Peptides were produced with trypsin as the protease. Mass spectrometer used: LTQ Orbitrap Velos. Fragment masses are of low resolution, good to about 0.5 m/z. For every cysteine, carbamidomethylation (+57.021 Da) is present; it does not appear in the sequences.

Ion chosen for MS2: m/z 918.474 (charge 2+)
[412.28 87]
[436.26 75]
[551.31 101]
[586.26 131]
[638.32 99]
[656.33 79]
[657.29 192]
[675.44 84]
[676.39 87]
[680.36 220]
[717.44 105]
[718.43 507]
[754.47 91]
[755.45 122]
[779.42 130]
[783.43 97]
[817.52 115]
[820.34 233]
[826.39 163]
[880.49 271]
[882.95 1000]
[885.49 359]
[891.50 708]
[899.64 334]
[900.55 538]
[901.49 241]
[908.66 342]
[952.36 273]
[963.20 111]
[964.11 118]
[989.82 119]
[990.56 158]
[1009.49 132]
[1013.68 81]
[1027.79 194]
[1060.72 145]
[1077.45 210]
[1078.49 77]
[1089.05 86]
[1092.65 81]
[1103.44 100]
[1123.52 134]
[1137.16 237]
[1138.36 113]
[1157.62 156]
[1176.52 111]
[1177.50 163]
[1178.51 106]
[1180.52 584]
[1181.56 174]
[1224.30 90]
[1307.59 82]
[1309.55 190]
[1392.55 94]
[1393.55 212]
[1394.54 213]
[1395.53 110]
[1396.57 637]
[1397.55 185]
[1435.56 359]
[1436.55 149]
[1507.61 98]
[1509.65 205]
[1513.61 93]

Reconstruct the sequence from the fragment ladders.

Precursor at m/z 918.474 and 2+, hence neutral mass 1834.933 Da.

y ladder as read from the C-terminus, with water plus a proton (19.018) as the base:
y? 436.26: +417.24 = a gap (residues unknown)
y? 551.31: +115.05 = D
y? 680.36: +129.05 = E
y? 779.42: +99.06 = V
y? 880.49: +101.07 = T
y? 1009.49: +129.00 = E
y? 1123.52: +114.03 = N
y? 1180.52: +57.00 = G
y? 1309.55: +129.03 = E
y? 1396.57: +87.02 = S
y? 1509.65: +113.08 = L/I
Between the last y ion and the whole peptide (MH+): 326.29 = tentatively Y + Y

b ions read from the N-terminal end; the starting point is a proton (1.007):
b? 656.33: +655.32 = a gap (residues unknown)
b? 1513.61: +857.28 = a gap (residues unknown)
From the end of the b ladder to the whole peptide (MH+, less water): 304.32 = a gap (residues unknown)

Between the cleavages of b 1513.61 and y 436.26, by the precursor mass: 112.92 = L/I

Result: [326.29 Da]LSEGNETVEDL[304.32 Da], incomplete where a mass is shown. L stands for leucine or isoleucine, which have the same mass.

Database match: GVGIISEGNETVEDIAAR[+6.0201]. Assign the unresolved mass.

326.29 = GVGI (calculated 326.195)
304.32 = AAR[+6.0201] (calculated 304.195)
Peptide mass: 1834.937 Da (calculated).

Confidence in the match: firm
Assignments:
412.28	a_5
436.26	y_4
551.31	y_5
638.32	b_7-H2O
656.33	b_7
680.36	y_6
755.45	y_14++
779.42	y_7
880.49	y_8
1009.49	y_9
1123.52	y_10
1180.52	y_11
1181.56	y_11 iso1
1309.55	y_12
1396.57	y_13
1397.55	y_13 iso1
1509.65	y_14
1513.61	b_15